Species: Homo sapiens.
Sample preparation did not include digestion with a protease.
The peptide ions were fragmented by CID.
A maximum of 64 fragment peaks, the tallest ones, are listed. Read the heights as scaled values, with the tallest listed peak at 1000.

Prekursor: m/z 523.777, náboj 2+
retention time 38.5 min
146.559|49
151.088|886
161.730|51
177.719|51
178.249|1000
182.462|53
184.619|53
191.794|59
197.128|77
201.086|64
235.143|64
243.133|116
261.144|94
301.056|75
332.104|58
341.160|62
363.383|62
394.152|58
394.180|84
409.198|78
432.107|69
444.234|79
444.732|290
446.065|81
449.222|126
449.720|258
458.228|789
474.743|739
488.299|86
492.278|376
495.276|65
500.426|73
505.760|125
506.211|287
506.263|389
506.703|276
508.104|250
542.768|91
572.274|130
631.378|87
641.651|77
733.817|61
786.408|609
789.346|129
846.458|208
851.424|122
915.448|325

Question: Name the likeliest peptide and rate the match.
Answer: AENTRTLEL
Estimated probability: 99%

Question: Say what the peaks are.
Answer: b2 201.086 | y2-H2O 243.133 | y2 261.144 | b8-H2O²⁺ 449.222 | b8-NH3²⁺ 449.720 | b8²⁺ 458.228 | b5 572.274 | y5 631.378 | b7 786.408 | y7 846.458 | b8 915.448

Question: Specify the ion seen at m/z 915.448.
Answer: m/z 915.448, ion b8, the first 8 residues (AENTRTLE), charge 1+.

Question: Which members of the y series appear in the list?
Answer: y2, y5 and y7.

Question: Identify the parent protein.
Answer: Zinc finger and BTB domain-containing protein 44 (ZBTB44, Q8NCP5), residues 248 to 256.

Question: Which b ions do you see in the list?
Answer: b2, b5, b7 and b8.